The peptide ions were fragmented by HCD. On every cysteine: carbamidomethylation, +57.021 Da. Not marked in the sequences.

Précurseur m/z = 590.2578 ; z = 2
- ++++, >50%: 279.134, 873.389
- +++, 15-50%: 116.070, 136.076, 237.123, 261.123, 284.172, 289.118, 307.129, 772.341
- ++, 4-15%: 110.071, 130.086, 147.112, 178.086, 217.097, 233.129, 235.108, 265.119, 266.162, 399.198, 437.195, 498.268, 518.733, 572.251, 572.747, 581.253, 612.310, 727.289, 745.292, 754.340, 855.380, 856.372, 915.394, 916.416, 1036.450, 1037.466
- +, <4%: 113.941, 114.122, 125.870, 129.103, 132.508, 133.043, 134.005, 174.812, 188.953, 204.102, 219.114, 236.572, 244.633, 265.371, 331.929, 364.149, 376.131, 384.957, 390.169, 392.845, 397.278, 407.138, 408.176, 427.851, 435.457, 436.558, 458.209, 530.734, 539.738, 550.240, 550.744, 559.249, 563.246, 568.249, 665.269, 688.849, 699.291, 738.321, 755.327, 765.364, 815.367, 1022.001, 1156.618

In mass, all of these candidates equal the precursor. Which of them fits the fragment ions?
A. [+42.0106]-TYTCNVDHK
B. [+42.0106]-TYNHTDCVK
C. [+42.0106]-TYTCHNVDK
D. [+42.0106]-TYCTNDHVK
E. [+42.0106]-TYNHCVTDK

The answer is A, [+42.0106]-TYTCNVDHK. Tally of matched b and y ions: 12 for A, 7 for B, 9 for C, 8 for D and 6 for E.

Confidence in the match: 99%
Labelled peaks: 110.071 [immonium H]; 116.070 [a1]; 129.103 [y1-H2O]; 130.086 [y1-NH3]; 133.043 [immonium C(cam)]; 136.076 [immonium Y]; 147.112 [y1]; 237.123 [internal YT-CO]; 265.119 [internal YT]; 266.162 [y2-H2O]; 279.134 [a2]; 284.172 [y2]; 289.118 [b2-H2O]; 307.129 [b2]; 376.131 [internal TCN]; 390.169 [b3-H2O]; 399.198 [y3]; 408.176 [b3]; 437.195 [y7(2+)]; 498.268 [y4]; 518.733 [y8(2+)]; 581.253 [prec-H2O(2+)]; 612.310 [y5]; 772.341 [y6]; 855.380 [y7-H2O]; 873.389 [y7]; 1036.450 [y8]